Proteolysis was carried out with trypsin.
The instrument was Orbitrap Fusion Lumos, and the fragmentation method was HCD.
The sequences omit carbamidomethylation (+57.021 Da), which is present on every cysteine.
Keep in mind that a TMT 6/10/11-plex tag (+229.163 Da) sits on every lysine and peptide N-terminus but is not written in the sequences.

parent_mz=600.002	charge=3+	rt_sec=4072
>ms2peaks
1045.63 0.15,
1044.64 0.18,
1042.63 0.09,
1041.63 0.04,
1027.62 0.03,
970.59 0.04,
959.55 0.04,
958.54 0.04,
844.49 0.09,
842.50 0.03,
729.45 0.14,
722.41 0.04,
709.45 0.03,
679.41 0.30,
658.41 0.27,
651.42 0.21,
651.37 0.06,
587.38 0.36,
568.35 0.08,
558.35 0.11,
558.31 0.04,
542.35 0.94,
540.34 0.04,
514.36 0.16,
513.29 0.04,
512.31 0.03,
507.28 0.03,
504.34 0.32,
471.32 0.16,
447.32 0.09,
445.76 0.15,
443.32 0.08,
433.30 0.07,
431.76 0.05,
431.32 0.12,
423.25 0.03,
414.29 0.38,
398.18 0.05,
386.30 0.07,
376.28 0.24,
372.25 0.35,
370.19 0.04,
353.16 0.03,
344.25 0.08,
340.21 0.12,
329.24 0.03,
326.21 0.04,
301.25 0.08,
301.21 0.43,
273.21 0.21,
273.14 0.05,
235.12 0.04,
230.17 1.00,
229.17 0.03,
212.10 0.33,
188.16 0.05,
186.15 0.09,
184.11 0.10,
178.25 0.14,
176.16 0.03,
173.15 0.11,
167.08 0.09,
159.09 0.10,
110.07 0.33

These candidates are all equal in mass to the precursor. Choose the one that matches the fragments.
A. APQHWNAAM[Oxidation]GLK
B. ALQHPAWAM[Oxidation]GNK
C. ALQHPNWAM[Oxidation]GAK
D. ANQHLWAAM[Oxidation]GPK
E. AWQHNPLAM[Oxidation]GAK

C.

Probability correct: 99%
What each peak is:
y1: 376.28
y2: 447.32
y3: 504.34
y4: 651.37
y5: 722.41
b1: 301.21
b2: 414.29
b3: 542.35
b4: 679.41
b4++: 340.21
b6++: 445.76
y4-CH4SO: 587.38
y5-CH4SO: 658.41
y6-CH4SO: 844.49
y7-CH4SO: 958.54
a1: 273.21
a2: 386.30
a3: 514.36
a4: 651.42
internal-PN-CO: 184.11
internal-PN: 212.10
internal-HP: 235.12
internal-PNW: 398.18
imm H: 110.07
imm W: 159.09
tag ion: 230.17